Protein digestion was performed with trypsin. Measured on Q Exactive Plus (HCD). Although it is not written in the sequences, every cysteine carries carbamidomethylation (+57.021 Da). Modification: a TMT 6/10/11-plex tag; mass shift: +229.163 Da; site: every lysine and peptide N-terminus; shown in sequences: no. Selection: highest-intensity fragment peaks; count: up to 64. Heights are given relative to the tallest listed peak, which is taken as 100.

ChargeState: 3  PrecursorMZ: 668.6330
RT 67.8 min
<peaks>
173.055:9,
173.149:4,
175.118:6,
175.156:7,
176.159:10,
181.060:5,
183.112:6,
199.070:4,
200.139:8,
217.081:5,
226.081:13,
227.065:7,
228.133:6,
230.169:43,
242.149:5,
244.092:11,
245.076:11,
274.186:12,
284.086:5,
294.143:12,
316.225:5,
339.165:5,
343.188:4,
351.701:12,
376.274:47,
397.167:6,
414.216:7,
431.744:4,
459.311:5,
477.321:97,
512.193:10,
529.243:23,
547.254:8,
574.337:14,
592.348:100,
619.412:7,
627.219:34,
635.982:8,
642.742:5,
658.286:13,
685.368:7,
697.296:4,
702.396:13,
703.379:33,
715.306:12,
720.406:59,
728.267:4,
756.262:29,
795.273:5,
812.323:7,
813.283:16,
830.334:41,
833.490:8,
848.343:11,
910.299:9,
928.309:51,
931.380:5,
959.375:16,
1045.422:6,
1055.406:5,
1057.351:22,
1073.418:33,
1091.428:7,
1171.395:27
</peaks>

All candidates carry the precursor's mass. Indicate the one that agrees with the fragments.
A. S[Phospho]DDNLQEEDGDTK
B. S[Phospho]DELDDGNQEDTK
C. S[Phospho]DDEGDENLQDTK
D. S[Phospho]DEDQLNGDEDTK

C, i.e. S[Phospho]DDEGDENLQDTK. Ion types: b and y; matched: 6 for A, 5 for B, 13 for C and 6 for D.

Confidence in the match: very strong, 99%
Peak annotations:
376.274,y1
477.321,y2
592.348,y3
720.406,y4
833.490,y5
397.167,b1
512.193,b2
627.219,b3
756.262,b4
813.283,b5
928.309,b6
1057.351,b7
1171.395,b8
459.311,y2-H2O
574.337,y3-H2O
702.396,y4-H2O
703.379,y4-NH3
351.701,y4-H2O^2
414.216,b2-H3PO4
529.243,b3-H3PO4
658.286,b4-H3PO4
715.306,b5-H3PO4
795.273,b5-H2O
830.334,b6-H3PO4
910.299,b6-H2O
959.375,b7-H3PO4
1073.418,b8-H3PO4
728.267,a4
173.055,int GD
199.070,int DT-H2O
200.139,int NL-CO
217.081,int DT
226.081,int EN-H2O
227.065,int DE-H2O
228.133,int NL
242.149,int LQ
244.092,int EN
245.076,int DE
230.169,intact tag